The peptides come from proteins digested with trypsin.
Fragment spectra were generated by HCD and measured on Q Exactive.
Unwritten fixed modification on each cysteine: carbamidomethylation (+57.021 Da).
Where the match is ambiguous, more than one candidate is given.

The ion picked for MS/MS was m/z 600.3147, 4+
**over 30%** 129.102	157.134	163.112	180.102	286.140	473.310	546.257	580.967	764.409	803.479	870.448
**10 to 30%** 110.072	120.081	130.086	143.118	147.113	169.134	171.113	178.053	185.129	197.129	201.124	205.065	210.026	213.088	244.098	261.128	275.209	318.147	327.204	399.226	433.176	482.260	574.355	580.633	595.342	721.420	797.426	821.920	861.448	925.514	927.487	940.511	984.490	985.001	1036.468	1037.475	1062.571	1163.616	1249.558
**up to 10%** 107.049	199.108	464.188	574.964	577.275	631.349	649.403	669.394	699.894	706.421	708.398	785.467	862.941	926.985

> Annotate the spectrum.
mz,ion
147.113,y1 +K
275.209,y2 +K
473.310,y4 +PT
574.355,y5 +T
721.420,y6 +F
925.514,y8 +GF
1062.571,y9 +H
1163.616,y10 +T
764.409,y14++
821.920,y15++ +D
870.448,y16++ +P
580.633,y16+++
926.985,y17++ +L
984.490,y18++ +D
261.128,b2 +IM[+15.9949]
318.147,b3 +G
546.257,b5 +LD
129.102,y1-H2O
130.086,y1-NH3
861.448,y16-H2O++
197.129,b2-CH4SO
482.260,b5-CH4SO
595.342,b6-CH4SO
286.140,internal-GLD
327.204,internal-PTK
399.226,internal-GLDL
433.176,internal-M[+15.9949]GLD
464.188,internal-PDGGH
577.275,internal-PDGGHL
110.072,H immonium
120.081,F immonium
580.967,y16+++ isotope
927.487,y17++ isotope

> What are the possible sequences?
IM[+15.9949]GLDLPDGGHLTHGFFTPTKK
Match probability: 0.90